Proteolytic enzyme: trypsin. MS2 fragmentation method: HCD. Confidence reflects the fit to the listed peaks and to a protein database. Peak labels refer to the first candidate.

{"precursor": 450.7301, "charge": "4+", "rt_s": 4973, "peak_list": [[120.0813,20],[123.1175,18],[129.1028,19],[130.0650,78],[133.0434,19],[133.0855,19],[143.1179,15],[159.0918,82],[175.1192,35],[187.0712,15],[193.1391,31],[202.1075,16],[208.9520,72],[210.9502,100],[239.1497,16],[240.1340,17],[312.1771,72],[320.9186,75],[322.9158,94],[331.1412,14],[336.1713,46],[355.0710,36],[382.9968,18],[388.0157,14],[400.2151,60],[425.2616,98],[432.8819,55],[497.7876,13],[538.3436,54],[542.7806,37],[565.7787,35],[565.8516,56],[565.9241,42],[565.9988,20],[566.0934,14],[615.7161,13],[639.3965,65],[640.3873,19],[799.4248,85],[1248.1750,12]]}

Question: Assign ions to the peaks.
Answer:
y3 425.2616
y6 799.4248
imm. W 159.0918
y2 312.1771
y5 639.3965
y6^2 400.2151
y4 538.3436
y9^2 542.7806
y1 175.1192
imm. C(cam) 133.0434
b2-NH3 240.1340
b2-H2O 239.1497
internal AVC[+57.0215] 331.1412

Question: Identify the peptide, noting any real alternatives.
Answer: QKSWWDAVC[+57.0215]TLIHR [0.99]

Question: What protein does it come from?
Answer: RANBP2-like and GRIP domain-containing protein 1 (RGPD1, P0DJD0), residues 520 to 533 (other genes whose proteins hold it: 6).